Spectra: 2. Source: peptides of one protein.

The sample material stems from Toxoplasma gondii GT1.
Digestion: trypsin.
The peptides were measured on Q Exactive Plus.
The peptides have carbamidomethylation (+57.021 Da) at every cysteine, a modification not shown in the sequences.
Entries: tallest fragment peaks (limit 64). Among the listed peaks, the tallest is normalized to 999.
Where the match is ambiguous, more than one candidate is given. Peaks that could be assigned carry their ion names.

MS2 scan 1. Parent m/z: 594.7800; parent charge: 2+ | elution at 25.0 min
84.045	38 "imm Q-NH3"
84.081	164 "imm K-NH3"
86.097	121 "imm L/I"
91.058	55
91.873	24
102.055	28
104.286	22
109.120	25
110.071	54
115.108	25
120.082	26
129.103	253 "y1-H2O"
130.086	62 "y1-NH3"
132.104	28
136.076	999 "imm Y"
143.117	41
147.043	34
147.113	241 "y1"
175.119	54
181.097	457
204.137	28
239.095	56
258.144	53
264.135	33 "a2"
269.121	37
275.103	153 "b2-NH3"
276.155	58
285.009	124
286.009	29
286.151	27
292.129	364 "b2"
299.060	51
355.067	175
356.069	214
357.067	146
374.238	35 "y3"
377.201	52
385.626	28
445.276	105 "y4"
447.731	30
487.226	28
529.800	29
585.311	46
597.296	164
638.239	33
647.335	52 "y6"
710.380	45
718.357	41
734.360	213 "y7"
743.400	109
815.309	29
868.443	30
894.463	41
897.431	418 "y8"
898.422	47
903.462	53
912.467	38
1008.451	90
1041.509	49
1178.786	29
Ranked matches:
* YQYSSDANIK [99%]

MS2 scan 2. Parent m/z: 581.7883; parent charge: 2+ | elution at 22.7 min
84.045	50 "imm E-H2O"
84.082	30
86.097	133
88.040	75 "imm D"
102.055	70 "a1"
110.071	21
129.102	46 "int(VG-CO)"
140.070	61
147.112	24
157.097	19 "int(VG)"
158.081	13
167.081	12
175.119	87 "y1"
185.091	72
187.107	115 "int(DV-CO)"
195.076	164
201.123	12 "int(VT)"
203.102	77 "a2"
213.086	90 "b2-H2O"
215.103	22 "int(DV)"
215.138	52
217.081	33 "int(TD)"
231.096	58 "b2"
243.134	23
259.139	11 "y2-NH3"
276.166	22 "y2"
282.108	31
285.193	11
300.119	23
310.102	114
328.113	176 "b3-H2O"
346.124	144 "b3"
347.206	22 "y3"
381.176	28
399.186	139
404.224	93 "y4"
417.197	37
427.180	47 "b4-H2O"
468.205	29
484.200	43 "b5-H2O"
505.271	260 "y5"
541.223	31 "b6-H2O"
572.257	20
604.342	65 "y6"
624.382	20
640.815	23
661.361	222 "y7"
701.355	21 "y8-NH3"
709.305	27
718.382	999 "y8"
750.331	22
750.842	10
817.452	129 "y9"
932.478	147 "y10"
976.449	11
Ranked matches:
* ETDVGGVTGATR [99%]

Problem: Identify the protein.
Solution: Proteasome 26S regulatory subunit (TGGT1_313410, S7W860).

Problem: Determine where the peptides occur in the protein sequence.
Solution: YQYSSDANIK (493-502), ETDVGGVTGATR (751-762).

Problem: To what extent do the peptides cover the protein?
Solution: 2% of the sequence (22 out of 1091 residues).